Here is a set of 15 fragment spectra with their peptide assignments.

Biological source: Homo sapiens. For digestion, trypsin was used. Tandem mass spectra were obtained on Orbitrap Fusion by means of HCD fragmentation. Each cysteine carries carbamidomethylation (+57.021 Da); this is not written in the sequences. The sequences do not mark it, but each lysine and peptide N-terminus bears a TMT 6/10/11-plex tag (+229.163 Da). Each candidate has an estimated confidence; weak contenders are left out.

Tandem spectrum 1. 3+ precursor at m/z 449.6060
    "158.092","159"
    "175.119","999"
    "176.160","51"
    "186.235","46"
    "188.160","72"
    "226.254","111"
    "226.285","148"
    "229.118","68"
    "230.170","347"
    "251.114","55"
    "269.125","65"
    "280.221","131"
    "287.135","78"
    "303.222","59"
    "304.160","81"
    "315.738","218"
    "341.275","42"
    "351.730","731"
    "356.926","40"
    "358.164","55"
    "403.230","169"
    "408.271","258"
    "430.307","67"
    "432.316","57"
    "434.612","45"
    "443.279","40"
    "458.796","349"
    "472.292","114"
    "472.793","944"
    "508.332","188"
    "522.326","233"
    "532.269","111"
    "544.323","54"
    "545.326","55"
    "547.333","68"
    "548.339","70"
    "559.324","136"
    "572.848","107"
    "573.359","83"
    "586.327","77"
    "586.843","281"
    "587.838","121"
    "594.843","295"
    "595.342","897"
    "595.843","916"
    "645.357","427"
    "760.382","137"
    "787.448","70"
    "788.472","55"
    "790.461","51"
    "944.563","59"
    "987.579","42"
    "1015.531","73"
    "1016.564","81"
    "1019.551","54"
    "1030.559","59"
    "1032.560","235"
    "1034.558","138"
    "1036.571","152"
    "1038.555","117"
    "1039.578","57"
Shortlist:
1) KDLEVER [0.99]
Source protein: Centrosomal protein of 55 kDa (CEP55, Q53EZ4); Protein's organism: Homo sapiens
Fragment ions: y1 175.12 | b4^2 472.79 | b2^2 351.73 | y5 645.36 | intact tag 230.17 | b6^2 586.84 | b3^2 408.27 | b5^2 522.33 | y3 403.23 | y1-NH3 158.09 | y6 760.38 | y4 532.27 | y2 304.16 | y2-NH3 287.14 | int. DL 229.12

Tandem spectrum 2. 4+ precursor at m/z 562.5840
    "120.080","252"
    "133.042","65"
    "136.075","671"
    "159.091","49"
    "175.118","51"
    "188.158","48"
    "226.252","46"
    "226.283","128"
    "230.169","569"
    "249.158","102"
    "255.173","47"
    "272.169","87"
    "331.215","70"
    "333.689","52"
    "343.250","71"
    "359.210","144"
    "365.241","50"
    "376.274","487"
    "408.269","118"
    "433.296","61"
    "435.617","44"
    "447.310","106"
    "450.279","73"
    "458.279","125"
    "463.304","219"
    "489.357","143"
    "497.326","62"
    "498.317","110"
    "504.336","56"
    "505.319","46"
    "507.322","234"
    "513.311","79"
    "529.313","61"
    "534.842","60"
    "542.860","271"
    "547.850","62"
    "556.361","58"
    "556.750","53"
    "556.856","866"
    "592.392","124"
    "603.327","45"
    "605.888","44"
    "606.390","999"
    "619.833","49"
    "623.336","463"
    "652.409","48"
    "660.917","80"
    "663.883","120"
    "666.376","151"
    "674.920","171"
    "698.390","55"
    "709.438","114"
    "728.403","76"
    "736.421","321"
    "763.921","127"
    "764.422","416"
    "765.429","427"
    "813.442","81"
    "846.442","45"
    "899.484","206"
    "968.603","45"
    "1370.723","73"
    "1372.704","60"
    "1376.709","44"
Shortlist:
1) LDKPTVVHYLCSK [0.99]
Source protein: Lysosomal phospholipase A and acyltransferase (PLA2G15, Q8NCC3); Protein's organism: Homo sapiens
Fragment ions: b7^2 606.39 | b6^2 556.86 | imm(Y) 136.08 | intact tag 230.17 | y1 376.27 | y3 623.34 | y4 736.42 | b5^2 507.32 | y2 463.30 | y5 899.48 | b8^2 674.92 | b2 458.28 | b3^2 408.27 | b5-H2O^2 498.32 | b8^3 450.28 | b1 343.25 | imm(C(cam)) 133.04 | b6-H2O^2 547.85 | int. KPT 556.36

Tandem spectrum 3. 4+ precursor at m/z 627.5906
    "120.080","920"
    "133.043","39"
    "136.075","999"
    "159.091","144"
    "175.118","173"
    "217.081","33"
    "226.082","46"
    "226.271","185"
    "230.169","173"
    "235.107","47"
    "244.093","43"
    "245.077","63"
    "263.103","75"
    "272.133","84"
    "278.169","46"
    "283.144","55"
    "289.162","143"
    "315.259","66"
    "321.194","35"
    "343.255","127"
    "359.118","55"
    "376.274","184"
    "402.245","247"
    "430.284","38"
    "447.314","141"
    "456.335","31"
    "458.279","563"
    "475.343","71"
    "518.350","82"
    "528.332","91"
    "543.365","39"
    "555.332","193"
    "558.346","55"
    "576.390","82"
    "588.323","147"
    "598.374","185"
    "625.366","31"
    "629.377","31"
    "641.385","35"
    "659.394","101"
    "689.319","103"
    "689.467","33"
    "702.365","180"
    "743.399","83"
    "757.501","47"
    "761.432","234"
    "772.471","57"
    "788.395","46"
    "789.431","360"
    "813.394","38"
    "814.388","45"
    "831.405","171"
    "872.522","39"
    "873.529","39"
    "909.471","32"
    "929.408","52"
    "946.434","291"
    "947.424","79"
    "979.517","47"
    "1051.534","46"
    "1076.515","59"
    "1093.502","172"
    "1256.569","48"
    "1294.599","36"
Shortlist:
1) SIQTICSGLLTDVEDQAAK [0.90]
Source protein: Lysine-specific demethylase RSBN1L (RSBN1L, Q6PCB5); Protein's organism: Homo sapiens
Fragment ions: y5 761.43 | y1 376.27 | intact tag 230.17 | y2 447.31 | b4 659.39 | y3 518.35 | b5 772.47 | b3 558.35 | imm(C(cam)) 133.04 | b2 430.28 | b4-H2O 641.39 | y4-NH3 629.38

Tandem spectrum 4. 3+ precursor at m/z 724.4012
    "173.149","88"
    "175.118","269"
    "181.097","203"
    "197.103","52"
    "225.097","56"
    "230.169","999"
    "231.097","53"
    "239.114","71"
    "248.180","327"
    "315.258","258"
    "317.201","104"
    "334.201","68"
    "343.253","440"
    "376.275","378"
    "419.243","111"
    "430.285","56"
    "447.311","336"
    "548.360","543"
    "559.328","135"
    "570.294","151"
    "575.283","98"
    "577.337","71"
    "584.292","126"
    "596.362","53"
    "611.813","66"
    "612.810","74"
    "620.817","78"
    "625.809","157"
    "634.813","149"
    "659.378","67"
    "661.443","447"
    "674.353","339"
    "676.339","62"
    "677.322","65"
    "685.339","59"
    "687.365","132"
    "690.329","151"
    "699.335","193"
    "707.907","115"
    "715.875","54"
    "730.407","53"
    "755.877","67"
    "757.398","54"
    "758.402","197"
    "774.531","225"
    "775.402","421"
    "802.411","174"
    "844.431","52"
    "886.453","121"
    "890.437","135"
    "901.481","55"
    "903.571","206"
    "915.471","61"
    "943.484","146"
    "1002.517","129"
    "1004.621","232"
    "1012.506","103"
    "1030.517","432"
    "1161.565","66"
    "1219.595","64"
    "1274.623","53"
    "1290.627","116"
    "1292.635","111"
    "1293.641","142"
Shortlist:
1) LPSCAQGSHTELLTAK [0.99]
Source protein: Breast cancer anti-estrogen resistance protein 3 (BCAR3, O75815); Protein's organism: Homo sapiens
Fragment ions: intact tag 230.17 | y3 548.36 | y4 661.44 | b1 343.25 | b8 1030.52 | y1 376.28 | y2 447.31 | a1 315.26 | y7 1004.62 | y5 774.53 | y6 903.57 | b5 758.40 | b11^2 699.34 | b10-H2O^2 625.81 | b11-H2O^2 690.33 | b10^2 634.81 | b7 943.48 | b4 687.37 | a8 1002.52 | b9^2 584.29 | b6 886.45 | b8-H2O 1012.51 | b9-H2O^2 575.28 | int. HT 239.11 | b12^2 755.88 | int. SH 225.10 | y2-NH3 430.29 | a5 730.41 | int. TE 231.10 | int. SH-CO 197.10

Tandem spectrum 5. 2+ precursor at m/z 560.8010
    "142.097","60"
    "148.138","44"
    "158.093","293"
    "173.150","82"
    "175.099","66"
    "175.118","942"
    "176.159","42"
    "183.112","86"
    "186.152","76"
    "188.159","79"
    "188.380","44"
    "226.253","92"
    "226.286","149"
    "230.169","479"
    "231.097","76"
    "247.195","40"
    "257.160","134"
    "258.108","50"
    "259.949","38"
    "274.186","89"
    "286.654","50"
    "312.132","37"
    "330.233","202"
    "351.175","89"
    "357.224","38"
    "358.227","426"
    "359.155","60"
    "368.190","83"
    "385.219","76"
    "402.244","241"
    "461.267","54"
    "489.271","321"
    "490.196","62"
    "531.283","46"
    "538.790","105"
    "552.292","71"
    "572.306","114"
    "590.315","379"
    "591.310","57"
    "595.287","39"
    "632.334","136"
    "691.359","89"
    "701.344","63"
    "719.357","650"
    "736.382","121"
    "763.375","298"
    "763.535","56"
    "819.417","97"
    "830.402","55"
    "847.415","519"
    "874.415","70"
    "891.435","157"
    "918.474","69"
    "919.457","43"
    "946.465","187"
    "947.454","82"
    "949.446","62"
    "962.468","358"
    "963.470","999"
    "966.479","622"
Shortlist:
1) QMTEQVR [0.99]
Source protein: Nuclear pore complex protein Nup85 (NUP85, Q9BW27); Protein's organism: Homo sapiens
Fragment ions: y1 175.12 | b4 719.36 | b5 847.42 | intact tag 230.17 | b1 358.23 | b3 590.32 | b2 489.27 | y6 763.38 | y1-NH3 158.09 | y3 402.24 | a1 330.23 | y5 632.33 | y2-NH3 257.16 | b3-H2O 572.31 | a5 819.42 | y2 274.19 | a4 691.36 | int. TE 231.10 | y3-NH3 385.22 | precursor-NH3^2 552.29 | b4-H2O 701.34 | int. MTEQ 490.20 | int. TEQ 359.16 | int. EQ 258.11 | y4 531.28

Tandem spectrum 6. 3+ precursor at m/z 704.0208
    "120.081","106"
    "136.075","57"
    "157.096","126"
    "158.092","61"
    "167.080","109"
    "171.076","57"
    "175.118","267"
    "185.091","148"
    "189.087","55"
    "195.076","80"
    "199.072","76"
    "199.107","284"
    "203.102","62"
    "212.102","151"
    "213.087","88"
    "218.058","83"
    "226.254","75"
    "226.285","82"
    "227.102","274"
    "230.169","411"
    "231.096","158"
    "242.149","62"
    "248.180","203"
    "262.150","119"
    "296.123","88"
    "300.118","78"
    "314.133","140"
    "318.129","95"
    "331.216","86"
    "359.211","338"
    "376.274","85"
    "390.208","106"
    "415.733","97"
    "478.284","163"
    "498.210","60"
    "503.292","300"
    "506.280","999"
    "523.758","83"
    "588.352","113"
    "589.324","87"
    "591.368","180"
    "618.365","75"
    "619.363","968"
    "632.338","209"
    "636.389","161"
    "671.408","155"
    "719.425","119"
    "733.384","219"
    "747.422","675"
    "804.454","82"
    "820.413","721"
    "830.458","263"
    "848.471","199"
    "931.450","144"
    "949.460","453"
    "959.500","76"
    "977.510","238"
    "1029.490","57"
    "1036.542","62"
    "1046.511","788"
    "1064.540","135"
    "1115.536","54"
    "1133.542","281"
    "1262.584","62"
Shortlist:
1) EFLQTESPESTELQSR [0.99]
Source protein: Nesprin-2 (SYNE2, Q8WXH0); Protein's organism: Homo sapiens
Fragment ions: b2 506.28 | b3 619.36 | y9 1046.51 | y7 820.41 | b4 747.42 | y8 949.46 | intact tag 230.17 | b1 359.21 | y4 503.29 | int. PE-CO 199.11 | y10 1133.54 | int. PE 227.10 | y1 175.12 | b5-H2O 830.46 | b6 977.51 | y6 733.38 | y5 632.34 | b5 848.47 | a3 591.37 | a2 478.28 | int. TE 231.10 | int. SP 185.09 | y8-H2O 931.45 | int. ESP 314.13 | b7 1064.54 | int. SP-CO 157.10 | y2 262.15 | a4 719.43 | int. SP-H2O 167.08 | imm(F) 120.08 | y3 390.21 | int. TES 318.13 | int. ESP-H2O 296.12 | int. TE-H2O 213.09 | a1 331.22 | y9^2 523.76 | int. TES-H2O 300.12 | b6-H2O 959.50 | int. LQ 242.15 | y11 1262.58 | int. TE-CO 203.10 | a7 1036.54 | y1-NH3 158.09 | int. ST-H2O 171.08 | y9-NH3 1029.49 | int. ST 189.09 | y10-H2O 1115.54

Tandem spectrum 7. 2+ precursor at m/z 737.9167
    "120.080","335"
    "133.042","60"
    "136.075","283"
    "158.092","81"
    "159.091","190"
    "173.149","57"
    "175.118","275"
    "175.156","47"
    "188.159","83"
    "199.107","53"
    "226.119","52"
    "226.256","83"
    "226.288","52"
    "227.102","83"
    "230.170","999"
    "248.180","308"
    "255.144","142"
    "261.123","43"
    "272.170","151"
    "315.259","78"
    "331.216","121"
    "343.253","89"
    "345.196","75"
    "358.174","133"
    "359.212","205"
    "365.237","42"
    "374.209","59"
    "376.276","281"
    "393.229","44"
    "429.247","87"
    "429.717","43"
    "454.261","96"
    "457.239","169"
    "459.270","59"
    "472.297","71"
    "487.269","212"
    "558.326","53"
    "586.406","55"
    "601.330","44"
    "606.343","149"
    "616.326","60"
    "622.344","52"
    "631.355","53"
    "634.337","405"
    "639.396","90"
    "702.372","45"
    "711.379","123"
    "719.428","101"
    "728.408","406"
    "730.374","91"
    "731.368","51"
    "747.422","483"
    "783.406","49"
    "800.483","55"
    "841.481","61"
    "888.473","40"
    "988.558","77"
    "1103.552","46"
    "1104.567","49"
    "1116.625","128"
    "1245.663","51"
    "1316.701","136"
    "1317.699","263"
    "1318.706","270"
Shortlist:
1) EQFIPPYVPR [0.99]
Source protein: Epidermal growth factor receptor kinase substrate 8 (EPS8, Q12929); Protein's organism: Homo sapiens
Fragment ions: intact tag 230.17 | b4 747.42 | y6 728.41 | b3 634.34 | imm(F) 120.08 | imm(Y) 136.08 | y1 175.12 | b2 487.27 | b1 359.21 | y2 272.17 | a3 606.34 | y2-NH3 255.14 | int. PPY 358.17 | y9 1116.63 | y6-NH3 711.38 | a1 331.22 | a4 719.43 | y1-NH3 158.09 | y8 988.56 | b3-H2O 616.33 | a2 459.27 | y5 631.36 | int. PY 261.12

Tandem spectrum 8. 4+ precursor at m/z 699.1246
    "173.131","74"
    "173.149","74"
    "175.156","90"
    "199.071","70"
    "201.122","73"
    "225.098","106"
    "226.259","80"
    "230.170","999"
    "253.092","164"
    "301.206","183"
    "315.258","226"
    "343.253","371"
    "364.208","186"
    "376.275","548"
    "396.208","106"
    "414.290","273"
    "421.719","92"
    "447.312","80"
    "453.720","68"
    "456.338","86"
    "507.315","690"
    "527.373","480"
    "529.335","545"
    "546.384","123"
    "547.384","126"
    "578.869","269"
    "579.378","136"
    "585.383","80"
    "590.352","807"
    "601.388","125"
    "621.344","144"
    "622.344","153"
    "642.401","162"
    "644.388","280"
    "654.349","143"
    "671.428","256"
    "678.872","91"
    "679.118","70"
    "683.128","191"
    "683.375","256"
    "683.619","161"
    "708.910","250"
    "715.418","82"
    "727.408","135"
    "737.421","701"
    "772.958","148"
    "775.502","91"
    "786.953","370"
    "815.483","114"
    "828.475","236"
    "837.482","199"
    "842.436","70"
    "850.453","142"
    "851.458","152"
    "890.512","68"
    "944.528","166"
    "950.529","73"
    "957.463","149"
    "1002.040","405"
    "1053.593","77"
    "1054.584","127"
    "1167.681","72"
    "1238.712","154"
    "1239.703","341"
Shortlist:
1) IIEKDVMEGVTVDDHM[+15.9949]MK [0.98]
Source protein: DBIRD complex subunit ZNF326 (ZNF326, Q5BKZ1); Protein's organism: Homo sapiens
Fragment ions: intact tag 230.17 | y3-CH4SO 590.35 | b9^2 737.42 | y2 507.32 | y1 376.28 | b5^2 529.34 | b14^2 1002.04 | b1 343.25 | b10^2 786.95 | b7^2 644.39 | b6^2 578.87 | precursor-CH4SO^4 isotope 683.38 | b8^2 708.91 | b11-H2O^2 828.48 | a1 315.26 | b11^2 837.48 | precursor-CH4SO^4 683.13 | y4-CH4SO^2 364.21 | b13^2 944.53 | int. DH 253.09 | y6-CH4SO 957.46 | y3 654.35 | y4-CH4SO 727.41 | y4^2 396.21 | int. DH-CO 225.10 | y5-CH4SO^2 421.72 | b2 456.34 | int. IEKD 715.42 | b3 585.38 | int. VT 201.12 | y5-CH4SO 842.44 | y5^2 453.72

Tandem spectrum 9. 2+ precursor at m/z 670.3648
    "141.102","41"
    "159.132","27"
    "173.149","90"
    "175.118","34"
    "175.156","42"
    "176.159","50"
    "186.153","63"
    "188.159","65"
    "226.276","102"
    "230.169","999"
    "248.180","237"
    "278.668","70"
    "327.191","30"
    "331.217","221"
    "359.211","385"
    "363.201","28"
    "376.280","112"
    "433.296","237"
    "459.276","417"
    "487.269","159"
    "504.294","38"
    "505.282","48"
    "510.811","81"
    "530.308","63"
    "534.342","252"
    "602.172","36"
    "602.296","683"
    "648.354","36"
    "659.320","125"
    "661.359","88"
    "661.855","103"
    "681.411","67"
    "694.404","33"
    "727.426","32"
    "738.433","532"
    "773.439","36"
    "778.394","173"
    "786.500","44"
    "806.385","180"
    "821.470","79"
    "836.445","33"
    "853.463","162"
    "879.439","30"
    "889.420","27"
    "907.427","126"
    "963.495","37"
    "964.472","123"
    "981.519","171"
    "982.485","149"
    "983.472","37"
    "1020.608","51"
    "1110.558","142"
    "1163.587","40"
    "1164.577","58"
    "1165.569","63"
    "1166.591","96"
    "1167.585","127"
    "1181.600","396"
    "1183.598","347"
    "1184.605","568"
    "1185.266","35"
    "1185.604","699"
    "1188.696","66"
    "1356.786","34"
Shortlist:
1) EQDGFTGK [0.99]
Source protein: Nestin (NES, P48681); Protein's organism: Homo sapiens
Fragment ions: intact tag 230.17 | b3 602.30 | y5 738.43 | a2 459.28 | b1 359.21 | y3 534.34 | y2 433.30 | a1 331.22 | b5 806.39 | a5 778.39 | y7 981.52 | y6 853.46 | b2 487.27 | b6 907.43 | b4 659.32 | y1 376.28 | precursor-NH3^2 661.86 | precursor-H2O^2 661.36 | y4 681.41 | y7-H2O 963.50 | a6 879.44 | b6-H2O 889.42

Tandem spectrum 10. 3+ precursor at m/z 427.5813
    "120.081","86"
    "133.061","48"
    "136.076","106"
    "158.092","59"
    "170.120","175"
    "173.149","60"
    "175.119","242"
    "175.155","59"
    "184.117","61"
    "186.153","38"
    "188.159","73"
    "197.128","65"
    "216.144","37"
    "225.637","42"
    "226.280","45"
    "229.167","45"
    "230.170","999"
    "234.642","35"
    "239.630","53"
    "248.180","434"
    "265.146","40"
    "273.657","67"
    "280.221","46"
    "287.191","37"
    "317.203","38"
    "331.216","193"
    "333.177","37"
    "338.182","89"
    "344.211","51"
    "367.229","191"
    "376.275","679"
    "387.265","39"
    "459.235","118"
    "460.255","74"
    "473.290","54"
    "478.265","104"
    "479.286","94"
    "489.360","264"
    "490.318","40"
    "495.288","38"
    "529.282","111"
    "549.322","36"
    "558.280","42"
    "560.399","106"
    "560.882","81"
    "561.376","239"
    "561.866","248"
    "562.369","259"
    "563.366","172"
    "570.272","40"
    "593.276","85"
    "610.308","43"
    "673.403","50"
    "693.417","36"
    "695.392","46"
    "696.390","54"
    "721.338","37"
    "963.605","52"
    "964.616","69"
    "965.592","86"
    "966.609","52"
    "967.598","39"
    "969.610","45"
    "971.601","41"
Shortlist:
1) TM[+15.9949]DQALK [0.98]
Fragment ions: intact tag 230.17 | y1 376.28 | y2 489.36 | b1 331.22 | b3-CH4SO 529.28 | y3 560.40 | b3 593.28 | b4 721.34

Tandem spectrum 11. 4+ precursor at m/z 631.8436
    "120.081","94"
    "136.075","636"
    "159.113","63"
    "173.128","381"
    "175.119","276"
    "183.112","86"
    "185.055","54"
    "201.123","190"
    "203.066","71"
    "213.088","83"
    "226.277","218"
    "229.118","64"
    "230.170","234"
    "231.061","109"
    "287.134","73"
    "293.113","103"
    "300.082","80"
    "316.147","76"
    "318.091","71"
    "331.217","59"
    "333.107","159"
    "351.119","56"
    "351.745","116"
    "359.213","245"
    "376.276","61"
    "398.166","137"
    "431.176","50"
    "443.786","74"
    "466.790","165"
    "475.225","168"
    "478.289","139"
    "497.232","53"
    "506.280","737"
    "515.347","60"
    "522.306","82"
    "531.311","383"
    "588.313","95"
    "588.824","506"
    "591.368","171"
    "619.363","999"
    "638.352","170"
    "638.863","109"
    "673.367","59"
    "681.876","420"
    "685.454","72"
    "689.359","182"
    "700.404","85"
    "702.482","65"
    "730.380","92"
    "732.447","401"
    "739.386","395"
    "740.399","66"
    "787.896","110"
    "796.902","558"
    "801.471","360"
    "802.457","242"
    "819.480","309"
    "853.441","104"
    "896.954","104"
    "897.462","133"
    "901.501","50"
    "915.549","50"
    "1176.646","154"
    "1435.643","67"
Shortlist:
1) EFLLSLDDSVDETEAVKR [0.99]
Source protein: Serrate RNA effector molecule homolog (SRRT, Q9BXP5); Protein's organism: Homo sapiens
Fragment ions: b3 619.36 | b2 506.28 | y12^2 796.90 | y8^2 588.82 | y10^2 681.88 | b4 732.45 | y11^2 739.39 | y7^2 531.31 | int. LS-CO 173.13 | b5-H2O 801.47 | b5 819.48 | y1 175.12 | b1 359.21 | intact tag 230.17 | int. LS 201.12 | a3 591.37 | y9^2 638.35 | y6^2 466.79 | y8 1176.65 | a2 478.29 | y14^2 isotope 897.46 | y4^2 351.75 | y12-H2O^2 787.90 | int. DD 231.06 | y13^2 853.44 | y14^2 896.95 | imm(F) 120.08 | y11-H2O^2 730.38 | int. LS-H2O 183.11 | y7-H2O^2 522.31 | int. DDS-H2O 300.08 | int. SLD 316.15 | y4-NH3 685.45 | int. DS 203.07 | int. DDS 318.09 | y4 702.48 | int. LD 229.12 | y2-NH3 515.35 | y10-NH3^2 673.37 | a1 331.22 | int. DS-H2O 185.06 | y6-NH3 915.55 | int. SLDD 431.18

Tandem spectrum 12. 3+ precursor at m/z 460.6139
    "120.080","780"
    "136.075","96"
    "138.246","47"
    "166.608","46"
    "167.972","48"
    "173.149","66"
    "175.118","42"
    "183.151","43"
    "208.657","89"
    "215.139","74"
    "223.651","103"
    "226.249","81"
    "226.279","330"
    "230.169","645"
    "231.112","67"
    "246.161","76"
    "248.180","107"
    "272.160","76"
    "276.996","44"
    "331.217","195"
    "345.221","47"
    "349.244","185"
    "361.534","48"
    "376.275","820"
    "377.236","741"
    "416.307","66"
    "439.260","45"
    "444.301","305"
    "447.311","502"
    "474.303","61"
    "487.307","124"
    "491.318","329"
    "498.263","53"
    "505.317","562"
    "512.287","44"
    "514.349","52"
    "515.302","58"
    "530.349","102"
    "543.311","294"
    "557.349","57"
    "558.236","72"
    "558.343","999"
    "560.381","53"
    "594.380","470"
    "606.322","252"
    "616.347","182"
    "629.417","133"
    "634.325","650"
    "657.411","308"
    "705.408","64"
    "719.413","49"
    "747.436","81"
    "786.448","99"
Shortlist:
1) TINVEFAK [0.99]
Source protein: RNA-binding protein 10 (RBM10, P98175); Protein's organism: Homo sapiens
Fragment ions: b3 558.34 | y1 376.28 | imm(F) 120.08 | intact tag 230.17 | y2 447.31 | y3 594.38 | b4 657.41 | b2 444.30 | b1 331.22 | a4 629.42 | a3 530.35 | b5 786.45 | a2 416.31 | y4-H2O 705.41

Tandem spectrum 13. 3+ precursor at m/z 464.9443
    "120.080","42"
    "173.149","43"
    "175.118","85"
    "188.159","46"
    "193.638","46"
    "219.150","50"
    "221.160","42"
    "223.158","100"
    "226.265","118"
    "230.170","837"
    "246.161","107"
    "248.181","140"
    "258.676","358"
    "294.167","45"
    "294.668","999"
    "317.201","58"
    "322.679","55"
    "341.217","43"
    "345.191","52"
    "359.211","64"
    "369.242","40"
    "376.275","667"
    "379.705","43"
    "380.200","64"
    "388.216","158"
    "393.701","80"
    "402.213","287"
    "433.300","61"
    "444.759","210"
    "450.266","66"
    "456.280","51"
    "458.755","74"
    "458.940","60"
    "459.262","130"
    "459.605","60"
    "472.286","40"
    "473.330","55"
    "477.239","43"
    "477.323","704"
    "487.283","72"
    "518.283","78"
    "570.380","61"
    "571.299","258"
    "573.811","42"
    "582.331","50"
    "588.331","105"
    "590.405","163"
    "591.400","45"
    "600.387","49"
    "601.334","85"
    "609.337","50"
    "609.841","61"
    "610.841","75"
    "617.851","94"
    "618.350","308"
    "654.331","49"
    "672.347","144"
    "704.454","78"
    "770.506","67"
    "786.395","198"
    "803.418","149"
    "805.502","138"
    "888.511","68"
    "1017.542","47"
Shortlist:
1) RSDTNLTK [0.99]
Source protein: Cytoplasmic dynein 2 heavy chain 1 (DYNC2H1, Q8NCM8); Protein's organism: Homo sapiens
Fragment ions: b3^2 294.67 | intact tag 230.17 | y2 477.32 | y1 376.28 | b5^2 402.21 | b3-NH3 571.30 | b5-NH3 786.40 | y3 590.41 | b5 803.42 | b4-NH3 672.35 | y5 805.50 | b3 588.33 | b5-NH3^2 393.70 | y4 704.45 | b6^2 458.76 | precursor-H2O^3 458.94 | b4^2 345.19 | b2-NH3 456.28 | b7 1017.54 | b1^2 193.64

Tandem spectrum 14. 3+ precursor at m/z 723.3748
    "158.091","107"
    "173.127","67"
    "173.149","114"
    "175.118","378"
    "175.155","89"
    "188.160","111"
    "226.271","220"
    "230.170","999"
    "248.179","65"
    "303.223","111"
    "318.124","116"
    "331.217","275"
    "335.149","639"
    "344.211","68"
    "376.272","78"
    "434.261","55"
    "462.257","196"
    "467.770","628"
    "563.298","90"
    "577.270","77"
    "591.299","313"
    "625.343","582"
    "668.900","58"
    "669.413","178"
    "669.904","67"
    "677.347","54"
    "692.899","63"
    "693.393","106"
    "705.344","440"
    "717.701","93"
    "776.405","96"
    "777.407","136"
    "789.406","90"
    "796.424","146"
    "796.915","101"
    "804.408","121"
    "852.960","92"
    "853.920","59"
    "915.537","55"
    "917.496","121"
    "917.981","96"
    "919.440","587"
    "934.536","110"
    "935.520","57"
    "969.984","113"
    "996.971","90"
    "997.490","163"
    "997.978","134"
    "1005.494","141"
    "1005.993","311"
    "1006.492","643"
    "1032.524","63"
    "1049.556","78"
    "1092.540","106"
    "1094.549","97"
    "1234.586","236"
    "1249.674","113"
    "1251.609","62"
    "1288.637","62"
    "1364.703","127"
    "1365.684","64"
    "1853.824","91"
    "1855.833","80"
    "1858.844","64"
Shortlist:
1) TMENVDSLDKLECR [0.99]
Source protein: Paired amphipathic helix protein Sin3a (SIN3A, Q96ST3); Protein's organism: Homo sapiens
Fragment ions: intact tag 230.17 | y2 335.15 | y5^2 467.77 | b6 919.44 | y8^2 625.34 | b4 705.34 | y1 175.12 | b3 591.30 | b1 331.22 | b9 1234.59 | b2 462.26 | b13^2 997.49 | b10^2 796.42 | y9 1364.70 | b12^2 917.50 | b5 804.41 | y2-NH3 318.12 | y8 1249.67 | a1 303.22 | y5 934.54 | y1-NH3 158.09 | precursor-NH3^3 717.70 | b11^2 852.96 | a3 563.30 | y11^2 789.41 | y6 1049.56 | y4 577.27 | y6-NH3 1032.52 | y12^2 853.92 | a2 434.26 | a4 677.35

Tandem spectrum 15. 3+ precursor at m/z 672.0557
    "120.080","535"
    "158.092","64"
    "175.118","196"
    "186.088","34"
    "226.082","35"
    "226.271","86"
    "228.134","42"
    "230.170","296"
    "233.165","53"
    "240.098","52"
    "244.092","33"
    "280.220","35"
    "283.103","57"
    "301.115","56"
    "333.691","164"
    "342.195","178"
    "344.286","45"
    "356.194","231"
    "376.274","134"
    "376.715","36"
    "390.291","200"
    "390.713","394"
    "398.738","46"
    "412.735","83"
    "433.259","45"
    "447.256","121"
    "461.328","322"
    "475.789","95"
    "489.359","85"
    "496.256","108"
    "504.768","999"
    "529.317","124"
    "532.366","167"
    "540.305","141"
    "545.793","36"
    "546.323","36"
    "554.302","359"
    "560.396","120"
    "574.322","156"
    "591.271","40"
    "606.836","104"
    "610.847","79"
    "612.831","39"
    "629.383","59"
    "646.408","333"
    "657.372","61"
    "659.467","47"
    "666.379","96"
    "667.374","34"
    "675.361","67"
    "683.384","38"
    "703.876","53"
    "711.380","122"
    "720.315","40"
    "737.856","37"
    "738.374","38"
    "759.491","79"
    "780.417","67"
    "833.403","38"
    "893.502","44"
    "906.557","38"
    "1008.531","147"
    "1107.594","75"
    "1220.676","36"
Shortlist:
1) LACHILTGEMVAIK [0.90]
Source protein: Maternal embryonic leucine zipper kinase (MELK, Q14680); Protein's organism: Homo sapiens
Fragment ions: intact tag 230.17 | b4^2 356.19 | b3 574.32 | y1 376.27 | b4 711.38 | y3 560.40 | precursor-NH3^3 666.38 | y2 489.36 | b5^2 412.74 | y4 659.47 | b9^2 612.83 | a4 683.38 | a3 546.32